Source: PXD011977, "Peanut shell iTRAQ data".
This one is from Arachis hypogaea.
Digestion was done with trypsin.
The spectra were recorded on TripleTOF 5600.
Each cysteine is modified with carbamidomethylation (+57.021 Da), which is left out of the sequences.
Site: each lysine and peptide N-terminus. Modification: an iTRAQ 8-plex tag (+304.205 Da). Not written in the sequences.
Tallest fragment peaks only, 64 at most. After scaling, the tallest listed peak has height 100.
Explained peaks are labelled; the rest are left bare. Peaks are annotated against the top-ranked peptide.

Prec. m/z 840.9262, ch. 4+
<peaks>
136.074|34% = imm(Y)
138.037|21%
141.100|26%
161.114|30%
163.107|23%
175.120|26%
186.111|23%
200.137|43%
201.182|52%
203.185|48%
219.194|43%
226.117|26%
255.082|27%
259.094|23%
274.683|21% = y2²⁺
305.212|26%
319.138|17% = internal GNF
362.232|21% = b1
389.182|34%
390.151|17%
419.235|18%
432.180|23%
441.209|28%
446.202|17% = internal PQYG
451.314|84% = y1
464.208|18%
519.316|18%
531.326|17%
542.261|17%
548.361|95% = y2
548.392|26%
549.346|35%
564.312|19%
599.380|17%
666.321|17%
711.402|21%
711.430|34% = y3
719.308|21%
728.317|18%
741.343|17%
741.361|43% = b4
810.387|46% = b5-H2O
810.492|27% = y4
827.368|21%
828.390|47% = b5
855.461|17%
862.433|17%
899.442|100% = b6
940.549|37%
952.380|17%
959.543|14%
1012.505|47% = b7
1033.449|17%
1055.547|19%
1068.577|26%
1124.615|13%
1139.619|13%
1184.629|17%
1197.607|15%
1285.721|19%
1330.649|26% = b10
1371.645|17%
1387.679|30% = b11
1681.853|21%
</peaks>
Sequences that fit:
1) GTYDSAIGNFGIPQYGGSM(+15.99)AGSVVYPK - 0.90
Mods: oxidation on M19
Theoretical neutral mass: 3359.6958 Da
Precursor mass error: -6.0 ppm
Intensity explained: 38%
Bond coverage: 11 of 26
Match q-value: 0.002
Precursor neutral mass: 3359.676 Da
Order taken from the database: T2-D4, G8-F10, I12-V23